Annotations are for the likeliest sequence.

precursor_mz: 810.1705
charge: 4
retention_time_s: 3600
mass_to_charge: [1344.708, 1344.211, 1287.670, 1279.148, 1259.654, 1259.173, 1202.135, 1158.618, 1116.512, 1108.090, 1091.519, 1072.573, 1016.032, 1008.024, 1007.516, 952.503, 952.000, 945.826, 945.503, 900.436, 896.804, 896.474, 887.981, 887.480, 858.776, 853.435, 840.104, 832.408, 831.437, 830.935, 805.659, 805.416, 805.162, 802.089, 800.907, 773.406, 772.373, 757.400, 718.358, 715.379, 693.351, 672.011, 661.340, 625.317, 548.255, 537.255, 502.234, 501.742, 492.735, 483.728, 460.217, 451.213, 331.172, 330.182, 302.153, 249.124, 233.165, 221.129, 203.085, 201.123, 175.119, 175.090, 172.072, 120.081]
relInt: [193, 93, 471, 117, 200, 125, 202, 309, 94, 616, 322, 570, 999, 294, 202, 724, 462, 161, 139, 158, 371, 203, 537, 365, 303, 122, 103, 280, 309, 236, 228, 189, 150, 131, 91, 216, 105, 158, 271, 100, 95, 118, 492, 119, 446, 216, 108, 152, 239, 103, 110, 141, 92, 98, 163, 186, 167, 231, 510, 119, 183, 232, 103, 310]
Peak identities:
ion	m/z
y1	175.12
y5	625.32
y6	772.37
y7	900.44
y9	1116.51
y11^2	693.35
y12^2	757.40
y13^2	830.94
y14^2	887.48
y15^2	952.00
y16^2	1016.03
y17^2	1072.57
y17^3	715.38
y18^2	1108.09
y19^2	1158.62
y20^2	1202.14
y21^2	1259.17
y22^2	1287.67
y22^3	858.78
y23^2	1344.21
y23^3	896.47
y24^3	945.50
b2	203.09
b3	302.15
y16-17^2	1007.52
y22-17^2	1279.15
a2	175.09
prec-18^4	805.42
prec-17^4	805.66
internal GN	172.07
internal VT	201.12
internal TF-28	221.13
internal TF	249.12
F immonium	120.08
y13^2 isotope	831.44
y14^2 isotope	887.98
y23^3 isotope	896.80
y15^2 isotope	952.50
y16-17^2 isotope	1008.02
y23^2 isotope	1344.71
Top candidate: MAVTFIGNSTAIQELFKRISEQFTAMFR as its M+1 isotope 0.75 or MAVTFIGN[Deamidated]STAIQELFKRISEQFTAMFR 0.15
Deamidation and a 13C precursor both add about 1 Da.
Source protein: Tubulin beta chain (TUBB, P07437)

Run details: The sample derives from Homo sapiens. The proteins had been digested by trypsin. The method of fragmentation was HCD.